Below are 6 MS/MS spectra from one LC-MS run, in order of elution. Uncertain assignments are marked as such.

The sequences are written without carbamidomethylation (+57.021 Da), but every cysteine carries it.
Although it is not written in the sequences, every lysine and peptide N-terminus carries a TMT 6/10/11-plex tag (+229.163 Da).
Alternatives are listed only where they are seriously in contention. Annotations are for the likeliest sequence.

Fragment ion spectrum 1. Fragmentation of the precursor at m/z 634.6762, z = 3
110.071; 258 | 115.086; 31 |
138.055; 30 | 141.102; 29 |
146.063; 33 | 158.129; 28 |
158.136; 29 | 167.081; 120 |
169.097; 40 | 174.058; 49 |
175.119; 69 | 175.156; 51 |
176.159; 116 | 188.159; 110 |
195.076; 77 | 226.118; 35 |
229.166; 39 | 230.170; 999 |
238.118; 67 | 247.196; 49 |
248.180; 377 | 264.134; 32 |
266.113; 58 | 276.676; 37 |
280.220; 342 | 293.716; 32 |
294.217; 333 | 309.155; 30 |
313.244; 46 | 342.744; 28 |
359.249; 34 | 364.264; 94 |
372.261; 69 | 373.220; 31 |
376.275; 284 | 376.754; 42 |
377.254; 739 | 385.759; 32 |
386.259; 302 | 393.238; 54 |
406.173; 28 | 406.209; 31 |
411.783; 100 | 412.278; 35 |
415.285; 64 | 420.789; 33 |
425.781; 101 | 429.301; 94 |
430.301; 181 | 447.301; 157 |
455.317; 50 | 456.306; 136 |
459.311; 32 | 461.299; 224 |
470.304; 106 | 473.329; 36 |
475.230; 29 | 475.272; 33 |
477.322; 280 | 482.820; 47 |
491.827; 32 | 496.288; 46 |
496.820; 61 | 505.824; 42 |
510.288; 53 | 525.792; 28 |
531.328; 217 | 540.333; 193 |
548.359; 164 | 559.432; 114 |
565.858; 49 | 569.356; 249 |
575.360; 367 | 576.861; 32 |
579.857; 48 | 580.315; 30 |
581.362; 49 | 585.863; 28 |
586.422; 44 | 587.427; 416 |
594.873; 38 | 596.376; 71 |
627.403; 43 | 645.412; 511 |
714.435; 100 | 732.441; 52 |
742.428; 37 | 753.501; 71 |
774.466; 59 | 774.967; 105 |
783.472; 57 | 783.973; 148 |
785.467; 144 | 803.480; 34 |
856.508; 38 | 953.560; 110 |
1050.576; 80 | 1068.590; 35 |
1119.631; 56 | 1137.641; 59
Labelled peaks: cleaved tag at 230.17 | b1++ at 294.22 | b2++ at 342.74 | y1-NH3 at 359.25 | y1 at 376.28 | b3-H3PO4++ at 377.25 | y6-H3PO4++ at 393.24 | b4-H3PO4++ at 425.78 | y2-H2O at 459.31 | b5-H3PO4++ at 461.30 | y2 at 477.32 | b6-H3PO4++ at 496.82 | b5++ at 510.29 | y3-NH3 at 531.33 | y3 at 548.36 | a1 at 559.43 | b7-H3PO4++ at 580.32 | b1 at 587.43 | y4-H2O at 627.40 | y4 at 645.41 | y5-H3PO4 at 714.44 | b3-H3PO4 at 753.50 | y6-H3PO4 at 785.47 | y7-H3PO4 at 856.51 | y8-H3PO4 at 953.56
Assignment: KPS[Phospho]PAAS[Phospho]PATK, probability 0.99
Precursor mass error: +1.8 ppm; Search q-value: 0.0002; Measured neutral mass: 1901.007 Da; Stretches of unproven order: S3-A5, A6-S7

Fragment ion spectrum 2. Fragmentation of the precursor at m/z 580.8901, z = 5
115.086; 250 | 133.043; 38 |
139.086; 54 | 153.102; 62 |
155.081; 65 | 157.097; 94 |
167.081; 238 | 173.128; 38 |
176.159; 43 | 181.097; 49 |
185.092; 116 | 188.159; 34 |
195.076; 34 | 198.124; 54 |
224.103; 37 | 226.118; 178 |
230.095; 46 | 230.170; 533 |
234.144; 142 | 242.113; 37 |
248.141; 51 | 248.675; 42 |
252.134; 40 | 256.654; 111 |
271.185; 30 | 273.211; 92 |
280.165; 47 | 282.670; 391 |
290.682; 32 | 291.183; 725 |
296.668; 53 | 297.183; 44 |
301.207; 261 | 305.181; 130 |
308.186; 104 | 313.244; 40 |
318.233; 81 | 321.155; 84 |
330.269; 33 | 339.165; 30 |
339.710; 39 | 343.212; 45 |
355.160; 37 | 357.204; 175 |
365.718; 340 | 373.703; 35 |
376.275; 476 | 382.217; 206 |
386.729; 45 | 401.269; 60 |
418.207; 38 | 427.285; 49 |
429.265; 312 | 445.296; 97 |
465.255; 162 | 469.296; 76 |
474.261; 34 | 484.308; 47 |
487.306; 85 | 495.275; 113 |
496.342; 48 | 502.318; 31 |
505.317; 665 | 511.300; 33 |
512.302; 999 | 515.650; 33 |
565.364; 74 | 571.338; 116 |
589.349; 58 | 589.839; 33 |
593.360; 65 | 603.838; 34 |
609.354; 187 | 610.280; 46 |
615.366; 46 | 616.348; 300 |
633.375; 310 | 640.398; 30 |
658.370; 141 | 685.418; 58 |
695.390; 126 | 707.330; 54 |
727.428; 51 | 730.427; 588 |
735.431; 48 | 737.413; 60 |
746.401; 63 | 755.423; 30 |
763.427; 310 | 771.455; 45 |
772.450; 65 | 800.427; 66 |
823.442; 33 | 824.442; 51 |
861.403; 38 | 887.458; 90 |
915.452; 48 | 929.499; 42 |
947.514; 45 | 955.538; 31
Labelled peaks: imm(C(cam)) at 133.04 | int(PG) at 155.08 | int(PS-CO) at 157.10 | int(PS-H2O) at 167.08 | int(PS) at 185.09 | int(PQ-CO) at 198.12 | int(GPS-H2O) at 224.10 | int(PQ) at 226.12 | cleaved tag at 230.17 | int(GPS) at 242.11 | int(PPG) at 252.13 | a1 at 273.21 | b1 at 301.21 | y3-H2O++ at 308.19 | int(PGPS) at 339.17 | int(PQE) at 355.16 | y4-NH3++ at 357.20 | y4++ at 365.72 | y1 at 376.28 | a2 at 401.27 | int(SK-H2O) at 427.29 | b2 at 429.27 | int(SK) at 445.30 | int(GSK-H2O) at 484.31 | y2-H2O at 487.31 | int(GSK) at 502.32 | y2 at 505.32 | b3-H3PO4 at 512.30 | int(SGSK) at 589.35 | b4-H3PO4 at 609.35 | b3 at 610.28 | y3-H2O at 615.37 | y3-NH3 at 616.35 | y3 at 633.38 | b4 at 707.33 | y4 at 730.43 | b6-H3PO4 at 763.43 | b6 at 861.40 | b8-H3PO4 at 947.51
Assignment: AQT[Phospho]PPGPSLSGSKS[Phospho]PCPQEK, probability 0.65; alternatively AQT[Phospho]PPGPSLS[Phospho]GSKSPCPQEK, probability 0.20; alternatively AQT[Phospho]PPGPSLSGS[Phospho]KSPCPQEK, probability 0.10
The peaks do not settle the modification site.
Measured neutral mass: 2899.414 Da

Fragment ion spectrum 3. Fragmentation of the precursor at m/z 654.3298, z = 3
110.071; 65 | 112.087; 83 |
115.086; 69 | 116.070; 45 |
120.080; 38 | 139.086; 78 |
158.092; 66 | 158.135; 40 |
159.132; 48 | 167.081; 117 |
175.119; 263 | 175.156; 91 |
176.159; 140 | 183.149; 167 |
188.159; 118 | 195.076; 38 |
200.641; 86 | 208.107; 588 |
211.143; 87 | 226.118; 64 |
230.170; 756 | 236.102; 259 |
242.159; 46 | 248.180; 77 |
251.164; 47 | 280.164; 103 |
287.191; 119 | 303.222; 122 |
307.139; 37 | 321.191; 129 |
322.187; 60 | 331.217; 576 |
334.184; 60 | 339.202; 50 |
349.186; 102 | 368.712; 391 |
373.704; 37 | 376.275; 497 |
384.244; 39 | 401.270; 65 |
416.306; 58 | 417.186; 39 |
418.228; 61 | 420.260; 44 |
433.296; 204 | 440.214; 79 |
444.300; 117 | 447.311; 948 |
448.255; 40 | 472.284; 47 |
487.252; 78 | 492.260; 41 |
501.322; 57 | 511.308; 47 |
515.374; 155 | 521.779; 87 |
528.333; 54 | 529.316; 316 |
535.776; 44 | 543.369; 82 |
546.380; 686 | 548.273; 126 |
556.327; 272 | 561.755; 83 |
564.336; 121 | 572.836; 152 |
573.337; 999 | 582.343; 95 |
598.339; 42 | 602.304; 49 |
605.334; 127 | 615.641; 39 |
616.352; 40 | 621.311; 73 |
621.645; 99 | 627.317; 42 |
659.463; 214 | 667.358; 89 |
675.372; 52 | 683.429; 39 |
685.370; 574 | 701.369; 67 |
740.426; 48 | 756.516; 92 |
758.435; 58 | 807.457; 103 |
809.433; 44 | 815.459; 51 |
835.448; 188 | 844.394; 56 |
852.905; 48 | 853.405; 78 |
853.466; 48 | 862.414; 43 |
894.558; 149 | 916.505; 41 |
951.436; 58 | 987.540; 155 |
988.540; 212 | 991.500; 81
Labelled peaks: cleaved tag at 230.17 | a1 at 303.22 | b1 at 331.22 | y1 at 376.28 | y2 at 447.31 | a3 at 501.32 | b3-H2O at 511.31 | b3 at 529.32 | y3 at 546.38 | b4-H2O at 598.34 | b4 at 616.35 | y4 at 659.46 | b5-H3PO4 at 685.37 | y5 at 756.52 | b7-H3PO4 at 853.47 | b7 at 951.44
Assignment: TPTSS[Phospho]PASS[Phospho]PLVAK, probability 0.75; alternatively TPTSS[Phospho]PAS[Phospho]SPLVAK, probability 0.20
The peaks do not settle the modification site.
Measured neutral mass: 1959.968 Da

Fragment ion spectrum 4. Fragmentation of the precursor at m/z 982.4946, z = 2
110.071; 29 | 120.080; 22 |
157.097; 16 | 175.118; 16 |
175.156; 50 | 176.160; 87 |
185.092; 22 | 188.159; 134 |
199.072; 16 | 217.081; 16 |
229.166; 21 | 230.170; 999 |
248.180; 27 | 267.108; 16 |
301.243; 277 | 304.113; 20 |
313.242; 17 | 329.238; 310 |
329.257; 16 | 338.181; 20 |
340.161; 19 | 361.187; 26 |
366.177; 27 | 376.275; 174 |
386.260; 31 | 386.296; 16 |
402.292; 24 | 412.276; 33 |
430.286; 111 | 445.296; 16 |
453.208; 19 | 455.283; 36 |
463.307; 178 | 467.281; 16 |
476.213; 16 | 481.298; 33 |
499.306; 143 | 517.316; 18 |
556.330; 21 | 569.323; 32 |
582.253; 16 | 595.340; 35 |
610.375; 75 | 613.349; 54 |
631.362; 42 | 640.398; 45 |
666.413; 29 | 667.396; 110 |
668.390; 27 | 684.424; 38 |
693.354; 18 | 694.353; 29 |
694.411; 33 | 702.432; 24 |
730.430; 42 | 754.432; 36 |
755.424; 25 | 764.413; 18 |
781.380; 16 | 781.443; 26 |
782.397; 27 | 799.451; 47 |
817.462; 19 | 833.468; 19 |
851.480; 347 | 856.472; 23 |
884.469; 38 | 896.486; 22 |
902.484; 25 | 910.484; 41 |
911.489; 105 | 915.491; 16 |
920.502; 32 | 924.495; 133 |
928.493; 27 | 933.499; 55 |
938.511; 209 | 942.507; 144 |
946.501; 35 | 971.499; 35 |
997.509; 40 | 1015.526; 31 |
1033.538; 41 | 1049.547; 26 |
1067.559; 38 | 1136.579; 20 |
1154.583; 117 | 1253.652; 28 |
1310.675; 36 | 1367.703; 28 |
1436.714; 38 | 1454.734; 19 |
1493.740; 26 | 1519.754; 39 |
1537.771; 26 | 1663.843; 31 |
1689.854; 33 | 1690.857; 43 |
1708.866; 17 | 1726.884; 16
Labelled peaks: imm(F) at 120.08 | int(GV) at 157.10 | int(SP) at 185.09 | int(SE-H2O) at 199.07 | int(SE) at 217.08 | cleaved tag at 230.17 | a1 at 301.24 | int(SES) at 304.11 | b1 at 329.24 | y1 at 376.28 | a2 at 402.29 | b2-H2O at 412.28 | b2 at 430.29 | y2-H2O at 445.30 | y2 at 463.31 | int(PSGFS) at 476.21 | b3-H3PO4 at 499.31 | b4-H3PO4 at 556.33 | y3 at 610.38 | b5-H3PO4 at 613.35 | y4 at 667.40 | y5 at 754.43 | b7-H3PO4 at 799.45 | y6-H2O at 833.47 | y6 at 851.48 | y7-H2O at 920.50 | b8-H3PO4 at 928.49 | precursor-H3PO4++ at 933.50 | y7 at 938.51 | b9-H3PO4 at 1015.53 | y8-H2O at 1049.55 | y8 at 1067.56 | y9-H2O at 1136.58 | y9 at 1154.58 | y10 at 1253.65 | y11 at 1310.68 | y12 at 1367.70 | y13-H3PO4 at 1436.71 | y14-H3PO4 at 1537.77
Assignment: VTS[Phospho]GGVSESPSGFSK, probability 0.40; alternatively VTSGGVSES[Phospho]PSGFSK, probability 0.40; alternatively VTSGGVS[Phospho]ESPSGFSK, probability 0.15
The peaks do not settle the modification site.
Measured neutral mass: 1962.975 Da

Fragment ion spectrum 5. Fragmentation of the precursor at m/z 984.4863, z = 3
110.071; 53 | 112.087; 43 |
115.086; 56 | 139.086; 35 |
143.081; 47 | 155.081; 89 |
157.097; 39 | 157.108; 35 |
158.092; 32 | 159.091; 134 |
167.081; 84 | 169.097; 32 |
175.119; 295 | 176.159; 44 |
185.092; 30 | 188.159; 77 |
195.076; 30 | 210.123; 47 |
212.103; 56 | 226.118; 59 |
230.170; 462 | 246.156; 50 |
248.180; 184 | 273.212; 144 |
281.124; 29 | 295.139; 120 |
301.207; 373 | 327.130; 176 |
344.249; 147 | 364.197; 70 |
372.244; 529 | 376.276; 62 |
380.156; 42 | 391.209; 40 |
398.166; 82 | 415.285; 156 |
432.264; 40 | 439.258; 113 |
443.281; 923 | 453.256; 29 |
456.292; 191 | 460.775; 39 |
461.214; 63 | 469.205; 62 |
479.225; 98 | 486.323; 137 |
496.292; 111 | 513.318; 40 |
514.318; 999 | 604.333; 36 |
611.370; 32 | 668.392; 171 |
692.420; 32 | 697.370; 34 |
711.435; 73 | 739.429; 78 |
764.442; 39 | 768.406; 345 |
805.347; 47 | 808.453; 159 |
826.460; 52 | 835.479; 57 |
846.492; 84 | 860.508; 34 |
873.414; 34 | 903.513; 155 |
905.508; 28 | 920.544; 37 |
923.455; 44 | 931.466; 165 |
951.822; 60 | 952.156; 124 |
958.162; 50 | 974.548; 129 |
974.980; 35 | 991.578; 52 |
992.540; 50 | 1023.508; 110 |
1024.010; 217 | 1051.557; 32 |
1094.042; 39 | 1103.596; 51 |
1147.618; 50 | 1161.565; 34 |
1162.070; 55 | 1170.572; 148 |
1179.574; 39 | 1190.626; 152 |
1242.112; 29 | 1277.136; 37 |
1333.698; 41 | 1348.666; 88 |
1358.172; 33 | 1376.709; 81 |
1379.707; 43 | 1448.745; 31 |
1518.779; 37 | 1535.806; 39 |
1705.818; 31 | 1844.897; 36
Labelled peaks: imm(R-NH3) at 112.09 | int(AA-CO) at 115.09 | int(AA) at 143.08 | int(PG) at 155.08 | int(PS-CO) at 157.10 | y1-H2O at 157.11 | y1-NH3 at 158.09 | imm(W) at 159.09 | int(PS-H2O) at 167.08 | int(AP) at 169.10 | y1 at 175.12 | int(PS) at 185.09 | int(PGG) at 212.10 | int(APG) at 226.12 | cleaved tag at 230.17 | y2 at 246.16 | a1 at 273.21 | b1 at 301.21 | int(PGGD) at 327.13 | a2 at 344.25 | b2 at 372.24 | int(PGGDA) at 398.17 | a3 at 415.29 | y8++ at 432.26 | b3 at 443.28 | y4 at 456.29 | y9++ at 460.78 | int(PGGDAA) at 469.21 | a4 at 486.32 | y10++ at 496.29 | b4 at 514.32 | y12++ at 604.33 | b5 at 611.37 | b6 at 668.39 | y6-NH3 at 692.42 | y13++ at 697.37 | a7 at 711.44 | b7 at 739.43 | y15++ at 768.41 | b8-H3PO4 at 808.45 | y8-NH3 at 846.49 | y9-NH3 at 903.51 | b9-H3PO4 at 905.51 | y9 at 920.54 | y19++ at 931.47 | precursor-H3PO4+++ at 951.82 | precursor-H3PO4+++ isotope at 952.16 | y10-NH3 at 974.55 | y20++ at 974.98 | y10 at 991.58 | b10-H3PO4 at 992.54 | y21++ at 1023.51 | y21++ isotope at 1024.01 | y11-NH3 at 1103.60 | y25-H3PO4++ at 1170.57 | y12-NH3 at 1190.63 | y28-H3PO4++ at 1277.14 | y13-NH3 at 1376.71 | y15-NH3 at 1518.78 | y15 at 1535.81 | y19-NH3 at 1844.90
Assignment: AAAAPGAS[Phospho]PSPGGDAAWSEAGPGPRPLAR, probability 0.85; alternatively AAAAPGASPS[Phospho]PGGDAAWSEAGPGPRPLAR, probability 0.10
The peaks do not settle the modification site.
Precursor mass error: +2.7 ppm; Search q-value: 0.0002; Measured neutral mass: 2950.437 Da; Stretches of unproven order: P11-D14, S18-E19, P22-R25, P26-L27

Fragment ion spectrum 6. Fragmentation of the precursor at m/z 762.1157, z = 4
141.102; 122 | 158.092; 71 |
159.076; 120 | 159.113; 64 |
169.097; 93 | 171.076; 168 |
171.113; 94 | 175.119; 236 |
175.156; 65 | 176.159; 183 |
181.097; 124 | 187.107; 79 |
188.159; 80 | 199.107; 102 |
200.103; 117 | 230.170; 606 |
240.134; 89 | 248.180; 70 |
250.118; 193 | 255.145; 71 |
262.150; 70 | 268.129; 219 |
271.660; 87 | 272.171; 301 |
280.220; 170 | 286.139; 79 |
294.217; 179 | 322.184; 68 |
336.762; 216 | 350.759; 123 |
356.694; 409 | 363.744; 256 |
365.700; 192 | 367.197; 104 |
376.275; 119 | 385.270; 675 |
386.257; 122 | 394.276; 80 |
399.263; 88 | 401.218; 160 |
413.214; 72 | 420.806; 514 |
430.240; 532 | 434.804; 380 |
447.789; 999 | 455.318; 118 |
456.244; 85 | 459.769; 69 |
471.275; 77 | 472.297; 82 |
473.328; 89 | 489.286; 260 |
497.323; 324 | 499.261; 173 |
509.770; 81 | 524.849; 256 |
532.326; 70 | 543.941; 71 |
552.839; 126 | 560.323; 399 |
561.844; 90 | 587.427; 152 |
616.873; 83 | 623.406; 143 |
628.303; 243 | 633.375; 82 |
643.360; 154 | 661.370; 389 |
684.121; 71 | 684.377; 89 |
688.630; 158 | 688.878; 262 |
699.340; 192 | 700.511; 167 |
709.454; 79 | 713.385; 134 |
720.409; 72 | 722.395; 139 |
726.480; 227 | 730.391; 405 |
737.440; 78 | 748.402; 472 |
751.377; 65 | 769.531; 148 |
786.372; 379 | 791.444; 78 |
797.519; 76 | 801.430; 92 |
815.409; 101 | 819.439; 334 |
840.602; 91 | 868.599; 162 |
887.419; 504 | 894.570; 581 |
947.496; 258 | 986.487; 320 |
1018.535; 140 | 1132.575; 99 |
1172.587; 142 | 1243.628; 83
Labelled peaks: y1-NH3 at 158.09 | y1 at 175.12 | cleaved tag at 230.17 | y2 at 262.15 | int(STP-H2O) at 268.13 | int(STP) at 286.14 | y4-NH3 at 413.21 | y4 at 430.24 | int(PTSVA) at 456.24 | b3-H2O at 471.28 | b3 at 489.29 | y5-H3PO4 at 499.26 | a4 at 532.33 | b4 at 560.32 | y6-H3PO4 at 628.30 | a5 at 633.38 | b5-H2O at 643.36 | b5 at 661.37 | y7-H3PO4 at 699.34 | a6 at 720.41 | b6-H2O at 730.39 | b6 at 748.40 | y8-H3PO4 at 786.37 | a7 at 791.44 | b7-H2O at 801.43 | b7 at 819.44 | y9-H3PO4 at 887.42 | b8 at 947.50 | y10-H3PO4 at 986.49 | b9 at 1018.54 | b10 at 1132.58 | y12-H3PO4 at 1172.59 | y13-H3PO4 at 1243.63
Assignment: GTTATSAQANSTPTSVASVVTSAES[Phospho]PASR, probability 0.90
Precursor mass error: -5.4 ppm; Measured neutral mass: 3044.434 Da; Stretches of unproven order: G1-T3, S11-S25, P26-A27

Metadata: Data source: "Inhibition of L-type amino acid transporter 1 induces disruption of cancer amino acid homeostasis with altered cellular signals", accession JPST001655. Source organism: Homo sapiens. Recorded for this sample: material: biliary tract cancer cells; strain: KKU-213; time: 30 min; extract: Fe(III)-IMAC phosphopeptide enrichment. The enzyme used for digestion was trypsin. Mass spectrometer used: Q Exactive.